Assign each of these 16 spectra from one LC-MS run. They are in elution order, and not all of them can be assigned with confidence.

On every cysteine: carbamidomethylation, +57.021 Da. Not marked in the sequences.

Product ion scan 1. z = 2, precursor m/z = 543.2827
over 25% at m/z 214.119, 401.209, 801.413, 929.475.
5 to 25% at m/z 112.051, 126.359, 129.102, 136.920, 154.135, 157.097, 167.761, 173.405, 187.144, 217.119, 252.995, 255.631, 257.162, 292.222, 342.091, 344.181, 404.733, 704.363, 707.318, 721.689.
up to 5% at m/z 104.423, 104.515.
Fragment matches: 704.36 (y6), 801.41 (y7 +P), 401.21 (y7 2+), 929.48 (y9 +GA), 157.10 (b2 +GV), 214.12 (b3 +G), 129.10 (a2)
Best match: GVGAPTDLEAR
Assignment confidence: 0.80
Also possible: none close

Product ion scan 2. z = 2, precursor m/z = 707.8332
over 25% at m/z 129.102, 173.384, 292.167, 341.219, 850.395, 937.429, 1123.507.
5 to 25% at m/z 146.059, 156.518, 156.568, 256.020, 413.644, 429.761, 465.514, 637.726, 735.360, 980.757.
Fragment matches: 735.36 (y7), 850.40 (y8 +N(deam)), 937.43 (y9 +S), 1123.51 (y10 +W), 292.17 (b2 +YK)
Best match: YKWSN(deam)GESVTSR
Assignment confidence: 0.90
Also possible: none close

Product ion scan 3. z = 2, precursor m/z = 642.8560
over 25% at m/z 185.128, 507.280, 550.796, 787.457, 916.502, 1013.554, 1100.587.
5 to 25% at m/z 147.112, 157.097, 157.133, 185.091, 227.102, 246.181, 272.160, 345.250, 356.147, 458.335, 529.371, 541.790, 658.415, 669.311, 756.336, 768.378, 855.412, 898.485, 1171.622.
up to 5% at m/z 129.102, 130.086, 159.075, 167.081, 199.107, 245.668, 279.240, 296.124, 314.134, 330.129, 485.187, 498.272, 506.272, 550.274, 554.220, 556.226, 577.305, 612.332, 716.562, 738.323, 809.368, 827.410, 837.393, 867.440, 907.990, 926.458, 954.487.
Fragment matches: 147.11 (y1 +K), 246.18 (y2 +V), 345.25 (y3 +V), 458.34 (y4 +L), 529.37 (y5 +A), 658.42 (y6 +Q(deam)), 787.46 (y7 +E), 916.50 (y8 +E), 1013.55 (y9 +P), 507.28 (y9 2+), 1100.59 (y10 +S), 550.80 (y10 2+), 1171.62 (y11 +A), 185.13 (b2 +IA), 272.16 (b3 +S), 756.34 (b7), 129.10 (y1-H2O), 130.09 (y1-NH3), 898.49 (y8-H2O), 498.27 (y9-H2O 2+), 541.79 (y10-H2O 2+), 577.31 (y11-H2O 2+), 738.32 (b7-H2O), 809.37 (b8-H2O), 157.13 (a2), 157.10 (int(SP-CO)), 159.08 (int(AS)), 167.08 (int(SP-H2O)), 185.09 (int(SP)), 199.11 (int(PE-CO)), 227.10 (int(PE)), 296.12 (int(SPE-H2O)), 314.13 (int(SPE)), 330.13 (int(EQ(deam)A)), 356.15 (int(PEE)), 485.19 (int(PEEQ(deam))), 556.23 (int(PEEQ(deam)A)), 669.31 (int(PEEQ(deam)AL))
Best match: IASPEEQ(deam)ALVVK
Assignment confidence: 0.99
Also possible: none close

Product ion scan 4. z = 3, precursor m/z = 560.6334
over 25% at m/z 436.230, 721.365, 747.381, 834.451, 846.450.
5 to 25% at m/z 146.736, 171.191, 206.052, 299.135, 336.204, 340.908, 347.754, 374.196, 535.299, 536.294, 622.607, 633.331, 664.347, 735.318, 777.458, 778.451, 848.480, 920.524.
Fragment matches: 436.23 (y4), 535.30 (y5 +V), 664.35 (y6 +E), 721.37 (y7 +G), 834.45 (y8 +I), 336.20 (b3 +VHV), 633.33 (b6 +PAE), 747.38 (b7 +N), 374.20 (b7 2+), 846.45 (b8 +V)
Best match: VHVPAENVIGEVGGFR
Assignment confidence: 0.99
Also possible: none close

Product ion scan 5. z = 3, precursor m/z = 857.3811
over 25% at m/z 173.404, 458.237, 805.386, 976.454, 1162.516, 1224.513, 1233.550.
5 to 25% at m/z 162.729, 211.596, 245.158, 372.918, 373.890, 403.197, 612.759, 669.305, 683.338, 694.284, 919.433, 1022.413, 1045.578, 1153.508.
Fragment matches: 458.24 (y4), 805.39 (y7 +PSY), 403.20 (y7 2+), 919.43 (y8 +N), 976.45 (y9 +G), 1162.52 (y11 +DA), 1233.55 (y12 +A), 694.28 (b6), 1022.41 (b10), 1224.51 (b12 +MA)
Best match: YN(deam)QMGVAAADMALADAGNPSYPADR
Assignment confidence: 0.50
Also possible: YNQ(deam)MGVAAADMALADAGNPSYPADR, probability 0.35

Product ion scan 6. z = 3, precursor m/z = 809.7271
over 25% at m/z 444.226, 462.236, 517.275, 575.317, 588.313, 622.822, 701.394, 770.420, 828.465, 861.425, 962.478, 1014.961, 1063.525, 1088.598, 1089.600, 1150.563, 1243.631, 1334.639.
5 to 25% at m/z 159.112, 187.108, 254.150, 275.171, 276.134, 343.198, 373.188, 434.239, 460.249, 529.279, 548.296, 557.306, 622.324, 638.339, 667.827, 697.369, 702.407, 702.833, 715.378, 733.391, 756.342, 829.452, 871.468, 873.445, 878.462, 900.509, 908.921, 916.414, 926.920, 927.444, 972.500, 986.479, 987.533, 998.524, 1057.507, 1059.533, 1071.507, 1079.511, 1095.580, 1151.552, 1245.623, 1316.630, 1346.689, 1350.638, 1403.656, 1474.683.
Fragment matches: none
Best match: no reliable match

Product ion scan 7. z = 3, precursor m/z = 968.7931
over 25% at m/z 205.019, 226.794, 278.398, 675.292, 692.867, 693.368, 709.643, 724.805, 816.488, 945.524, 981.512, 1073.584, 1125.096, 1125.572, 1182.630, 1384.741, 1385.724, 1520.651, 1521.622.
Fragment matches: 816.49 (y7), 945.52 (y8 +E), 1073.58 (y9 +Q), 1384.74 (y12 +PDV), 692.87 (y12 2+), 675.29 (b5), 1520.65 (b12), 693.37 (y12 2+ M+1)
Best match: FFN(deam)HQPDLNYENPDVQEAMLQVVR
Assignment confidence: 0.45
Also possible: FFNHQ(deam)PDLNYENPDVQEAMLQVVR, probability 0.10

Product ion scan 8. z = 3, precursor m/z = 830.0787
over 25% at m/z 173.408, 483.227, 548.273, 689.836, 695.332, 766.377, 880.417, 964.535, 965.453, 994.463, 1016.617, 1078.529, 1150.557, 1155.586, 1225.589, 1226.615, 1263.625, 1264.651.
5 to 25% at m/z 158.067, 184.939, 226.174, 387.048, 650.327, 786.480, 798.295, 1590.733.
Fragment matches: 548.27 (y6), 695.33 (y7 +F), 766.38 (y8 +A), 880.42 (y9 +N), 994.46 (y10 +N), 1150.56 (y12 +GV), 1263.63 (y13 +L), 650.33 (b6), 965.45 (b9 +SNN), 483.23 (b9 2+), 1078.53 (b10 +L), 1225.59 (b11 +F), 689.84 (b13-NH3 2+)
Best match: GHLDNISNNLFLGVNNAFGSQ(deam)AGK
Assignment confidence: 0.80
Also possible: none close

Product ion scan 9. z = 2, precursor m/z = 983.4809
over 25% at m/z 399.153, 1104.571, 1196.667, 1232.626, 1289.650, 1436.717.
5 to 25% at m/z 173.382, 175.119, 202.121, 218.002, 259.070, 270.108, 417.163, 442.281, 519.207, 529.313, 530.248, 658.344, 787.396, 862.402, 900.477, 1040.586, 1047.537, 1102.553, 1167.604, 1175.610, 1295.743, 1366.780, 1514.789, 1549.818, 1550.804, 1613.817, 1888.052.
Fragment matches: 175.12 (y1 +R), 442.28 (y4 +PVA), 529.31 (y5 +S), 658.34 (y6 +E), 787.40 (y7 +E), 900.48 (y8 +I), 1047.54 (y9 +F), 1104.57 (y10 +G), 1175.61 (y11 +A), 1232.63 (y12 +G), 1289.65 (y13 +G), 1436.72 (y14 +F), 1549.82 (y15 +I), 417.16 (b4), 530.25 (b5 +I), 862.40 (b9), 270.11 (b3-H2O), 399.15 (b4-H2O)
Best match: DATQ(deam)IFGGAGFIEESPVAR
Assignment confidence: 0.98
Also possible: none close

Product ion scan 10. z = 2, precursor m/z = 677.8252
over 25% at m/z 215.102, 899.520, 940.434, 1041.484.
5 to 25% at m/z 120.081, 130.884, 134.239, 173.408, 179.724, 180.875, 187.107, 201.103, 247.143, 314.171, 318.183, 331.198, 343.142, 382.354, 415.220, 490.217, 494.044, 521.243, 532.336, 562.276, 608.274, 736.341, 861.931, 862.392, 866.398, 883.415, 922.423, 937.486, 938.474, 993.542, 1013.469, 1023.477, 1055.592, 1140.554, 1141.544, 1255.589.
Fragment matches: 608.27 (y4), 736.34 (y5 +Q), 883.42 (y6 +F), 940.43 (y7 +G), 1041.48 (y8 +T), 521.24 (y8 2+), 1140.55 (y9 +V), 1255.59 (y10 +D), 215.10 (b2 +VD), 314.17 (b3 +V), 415.22 (b4 +T), 866.40 (y6-NH3), 1023.48 (y8-H2O), 187.11 (a2), 120.08 (immonium F)
Best match: VDVTGFQW(diox)GWK
Assignment confidence: 0.45
Also possible: VDVTGFQWGW(diox)K, probability 0.45

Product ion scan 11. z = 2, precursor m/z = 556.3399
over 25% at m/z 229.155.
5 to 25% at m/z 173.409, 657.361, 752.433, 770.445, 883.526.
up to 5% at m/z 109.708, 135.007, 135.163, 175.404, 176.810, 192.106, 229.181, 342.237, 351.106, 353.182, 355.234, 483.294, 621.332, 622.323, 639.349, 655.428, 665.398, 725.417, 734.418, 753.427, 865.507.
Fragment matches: 229.16 (y2 +PL), 342.24 (y3 +L), 657.36 (b6), 770.45 (b7 +L), 883.53 (b8 +L), 639.35 (b6-H2O), 752.43 (b7-H2O), 753.43 (b7-NH3), 865.51 (b8-H2O), 355.23 (int(QLL)), 483.29 (int(IQQL))
Best match: ISSIQQLLPL
Assignment confidence: 0.70
Also possible: none close

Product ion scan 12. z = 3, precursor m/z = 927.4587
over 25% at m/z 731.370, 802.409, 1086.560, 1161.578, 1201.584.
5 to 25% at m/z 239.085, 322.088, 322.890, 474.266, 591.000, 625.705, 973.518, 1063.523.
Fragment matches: 474.27 (y4), 731.37 (y7 +GQ(deam)A), 802.41 (y8 +A), 1086.56 (y12), 1201.58 (y13 +D), 1161.58 (b10)
Best match: VVELDEVYDVFATVDGGGIAGQ(deam)ADAIR
Assignment confidence: 0.55
Also possible: none close

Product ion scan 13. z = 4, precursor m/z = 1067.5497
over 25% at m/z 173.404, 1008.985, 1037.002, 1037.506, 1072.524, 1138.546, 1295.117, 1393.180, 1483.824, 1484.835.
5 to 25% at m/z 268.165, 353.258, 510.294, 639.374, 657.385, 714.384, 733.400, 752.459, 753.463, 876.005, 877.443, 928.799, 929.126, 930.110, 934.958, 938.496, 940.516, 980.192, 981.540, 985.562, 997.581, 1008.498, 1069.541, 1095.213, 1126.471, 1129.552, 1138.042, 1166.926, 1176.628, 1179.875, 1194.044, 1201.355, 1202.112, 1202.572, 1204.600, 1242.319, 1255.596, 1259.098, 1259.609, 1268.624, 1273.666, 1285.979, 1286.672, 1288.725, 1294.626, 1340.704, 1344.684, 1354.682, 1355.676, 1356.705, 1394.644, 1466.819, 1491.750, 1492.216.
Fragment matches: 938.50 (y8), 1069.54 (y9 +M), 1255.60 (y11 +AD), 1354.68 (y12 +V), 877.44 (y16 2+), 934.96 (y17 2+ +N(deam)), 1008.50 (y18 2+ +F), 1037.00 (y19 2+ +G), 1072.52 (y20 2+ +A), 1138.04 (y21 2+ +M), 1202.57 (y22 2+ +E), 1259.10 (y23 2+ +I), 1294.63 (y24 2+ +A), 928.80 (y26 3+ +PV), 657.39 (b6), 985.56 (b9 +LNT), 1483.82 (b14), 876.01 (b17 2+ +PVA), 1194.04 (y22-NH3 2+), 639.37 (b6-H2O), 752.46 (b7-H2O), 1466.82 (b14-NH3), 268.17 (int(PVA)), 510.29 (int(PVAIE)), 929.13 (y26 3+ M+1), 1037.51 (y19 2+ M+1), 1259.61 (y23 2+ M+1), 1295.12 (y24 2+ M+1), 1355.68 (y12 M+1), 1484.84 (b14 M+1)
Best match: SLTLELLNTSSKPVPVAIEMAGFN(deam)GTLQVADMGPMHIVER
Assignment confidence: 0.90
Also possible: none close

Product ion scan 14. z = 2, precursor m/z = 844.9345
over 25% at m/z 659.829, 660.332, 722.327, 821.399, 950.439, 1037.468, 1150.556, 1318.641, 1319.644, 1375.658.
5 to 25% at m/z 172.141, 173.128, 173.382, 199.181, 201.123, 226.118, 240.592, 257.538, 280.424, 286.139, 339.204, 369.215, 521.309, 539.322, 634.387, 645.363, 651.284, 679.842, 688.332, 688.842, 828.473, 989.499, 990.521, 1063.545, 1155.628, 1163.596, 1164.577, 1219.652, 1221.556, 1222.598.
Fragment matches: 651.28 (y6), 722.33 (y7 +A), 821.40 (y8 +V), 950.44 (y9 +E), 1037.47 (y10 +S), 1150.56 (y11 +L), 1318.64 (y13 +PA), 659.83 (y13 2+), 1375.66 (y14 +G), 688.33 (y14 2+), 201.12 (b2 +SL), 539.32 (b6), 521.31 (b6-H2O), 634.39 (b7-H2O), 173.13 (a2), 226.12 (int(GPA)), 339.20 (int(LGPA)), 369.22 (int(PALS)), 660.33 (y13 2+ M+1), 1319.64 (y13 M+1)
Best match: SLLGPALSEVACSSAAR
Assignment confidence: 0.99
Also possible: none close

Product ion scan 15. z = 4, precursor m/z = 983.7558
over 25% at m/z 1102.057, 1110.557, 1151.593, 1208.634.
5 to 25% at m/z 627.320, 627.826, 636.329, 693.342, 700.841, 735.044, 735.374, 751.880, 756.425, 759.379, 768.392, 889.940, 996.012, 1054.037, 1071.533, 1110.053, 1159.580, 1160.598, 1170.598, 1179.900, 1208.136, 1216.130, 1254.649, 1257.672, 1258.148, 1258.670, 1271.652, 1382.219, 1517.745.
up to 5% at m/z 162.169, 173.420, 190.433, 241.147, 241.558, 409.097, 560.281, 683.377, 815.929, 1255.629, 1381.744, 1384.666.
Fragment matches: 889.94 (y16 2+), 996.01 (y18 2+ +LV), 1102.06 (y20 2+ +PD), 735.04 (y20 3+), 1151.59 (y21 2+ +V), 1208.14 (y22 2+ +I), 1257.67 (y23 2+ +V), 756.43 (b8), 1071.53 (b11 +ADE), 1170.60 (b12 +V), 1271.65 (b13 +T), 1517.75 (b15 +M(ox)V), 759.38 (y13-H2O 2+), 735.37 (y20 3+ M+1), 1208.63 (y22 2+ M+1)
Best match: TGINGLSIADEVTM(ox)VIVPDLVTAATRPDGTIDLAMW(diox)K
Assignment confidence: 0.30
Also possible: TGINGLSIADEVTM(ox)VIVPDLVTAATRPDGTIDLAM(diox)WK, probability 0.10

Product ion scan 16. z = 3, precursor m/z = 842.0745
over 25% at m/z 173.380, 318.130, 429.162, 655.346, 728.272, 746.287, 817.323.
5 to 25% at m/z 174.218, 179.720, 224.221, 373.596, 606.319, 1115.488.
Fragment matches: 318.13 (y3 +PSD), 746.29 (y7), 817.32 (y8 +A), 728.27 (y7-H2O), 655.35 (b8-H2O), 429.16 (int(PTDD))
Best match: SLSAAATAIAAFVGFTEVAPTDDPSD
Assignment confidence: 0.60
Also possible: none close

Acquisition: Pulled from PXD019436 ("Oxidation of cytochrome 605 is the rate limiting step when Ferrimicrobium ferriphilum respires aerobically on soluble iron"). Sample species: Ferrimicrobium acidiphilum DSM 19497. Experimental condition: strain: DSM 19497; material: cells. Protein digestion was performed with trypsin. Spectra were recorded on Orbitrap Fusion using HCD fragmentation.